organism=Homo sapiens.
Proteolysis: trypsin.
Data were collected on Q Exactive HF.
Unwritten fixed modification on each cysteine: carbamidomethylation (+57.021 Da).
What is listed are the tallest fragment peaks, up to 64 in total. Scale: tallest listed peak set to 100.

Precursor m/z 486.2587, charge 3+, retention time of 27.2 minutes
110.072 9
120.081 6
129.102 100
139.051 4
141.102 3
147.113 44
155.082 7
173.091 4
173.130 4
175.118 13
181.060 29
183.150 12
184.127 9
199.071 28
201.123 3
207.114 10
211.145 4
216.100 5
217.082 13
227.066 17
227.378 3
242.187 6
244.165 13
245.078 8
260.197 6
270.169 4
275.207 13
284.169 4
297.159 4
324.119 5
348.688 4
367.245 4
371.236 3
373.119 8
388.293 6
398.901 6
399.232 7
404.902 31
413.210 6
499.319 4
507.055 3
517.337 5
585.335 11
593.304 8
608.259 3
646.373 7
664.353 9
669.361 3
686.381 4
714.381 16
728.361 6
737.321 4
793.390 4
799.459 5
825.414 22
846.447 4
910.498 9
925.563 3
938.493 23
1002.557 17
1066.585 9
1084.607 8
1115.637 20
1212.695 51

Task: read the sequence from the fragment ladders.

Precursor m/z 486.2587, charge 3+, neutral mass 1455.754 Da.

Stepping through the y ions from the C-terminus, beginning from water plus a proton (19.018):
y1 147.113: +128.095 = K
y2 275.207: +128.094 = K
y3 388.293: +113.086 = L/I
y4 517.337: +129.044 = E
y5 646.373: +129.036 = E
y7 846.447: +200.074 = perhaps A + E (order unknown)
y8 1002.557: +156.110 = R
y9 1115.637: +113.080 = L/I
y10 1212.695: +97.058 = P
Intact peptide (MH+) less the final y ion: 244.07 = perhaps D + E (order unknown)

So far the sequence reads [244.07 Da]PLR[200.074 Da]EELKK, with masses in place of the unread parts. L stands for leucine or isoleucine, which have the same mass.

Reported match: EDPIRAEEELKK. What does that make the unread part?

244.07 Da is ED, whose residues add up to 244.070.
200.074 Da is AE, whose residues add up to 200.080.
Peptide mass: 1455.757 Da (calculated).

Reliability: 99%
Ions assigned:
129.10,y1-H2O
147.11,y1
217.08,a2
227.07,b2-H2O
245.08,b2
275.21,y2
297.16,b5-H2O^2
324.12,b3-H2O
367.25,int(PIR)
388.29,y3
404.90,y10^3
499.32,y4-H2O
517.34,y4
593.30,b5-H2O
646.37,y5
664.35,y11^2
793.39,b7-H2O
846.45,y7
1002.56,y8
1115.64,y9
1212.70,y10